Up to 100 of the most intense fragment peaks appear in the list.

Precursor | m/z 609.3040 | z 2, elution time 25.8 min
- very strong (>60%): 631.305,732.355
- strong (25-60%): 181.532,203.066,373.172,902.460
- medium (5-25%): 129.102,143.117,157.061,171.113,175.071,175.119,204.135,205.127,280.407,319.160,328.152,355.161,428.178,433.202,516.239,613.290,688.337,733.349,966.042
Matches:
1) SDLGITPTNDGK [0.99]
Mods: none
Precursor mass error: -0.1 ppm
Intensity explained: 76%
Backbone bonds with an ion: 8 of 11
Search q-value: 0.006
From protein: Ribosome-recycling factor (frr, A0A564ZJA8)
Residues: 85-96
Precursor neutral mass: 1216.593 Da
Order not fixed by the main ion series: S1-D2, P7-T8, G11-K12
Matched peaks: 631.305: y6, 732.355: y7, 902.460: y9, 373.172: b4, 203.066: b2, 171.113: int LG, 428.178: int PTND, 204.135: y2, 433.202: y4, 355.161: b4-H2O, 175.071: a2, 319.160: y3, 613.290: y6-H2O, 516.239: y5-H2O, 143.117: int LG-CO, 129.102: y1-H2O

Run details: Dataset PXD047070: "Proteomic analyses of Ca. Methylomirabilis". The sample was obtained from Methylomirabilis (SeqCode). Experimental condition: treatment: methane-dependent complete denitrification; method: LC-MS/MS data-dependent acquisition. Cleavage enzyme: trypsin. Fragmented by HCD.